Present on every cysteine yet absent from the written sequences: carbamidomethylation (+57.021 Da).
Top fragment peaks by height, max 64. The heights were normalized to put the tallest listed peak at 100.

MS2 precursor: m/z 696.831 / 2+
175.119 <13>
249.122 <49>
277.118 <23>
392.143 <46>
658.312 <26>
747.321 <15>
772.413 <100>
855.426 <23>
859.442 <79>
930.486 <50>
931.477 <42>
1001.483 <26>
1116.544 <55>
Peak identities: 175.12 [y1], 772.41 [y6], 859.44 [y7], 930.49 [y8], 1116.54 [y10], 277.12 [b2], 392.14 [b3], 249.12 [a2]
Top candidate: FEDAASPLMQQR
Reliability: 0.99
Mods: none; Molecular formula: C59H93N17O20S; Intensity explained: 76%; Precursor neutral mass: 1391.647 Da

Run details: Digest: trypsin. Instrument of acquisition: Q Exactive.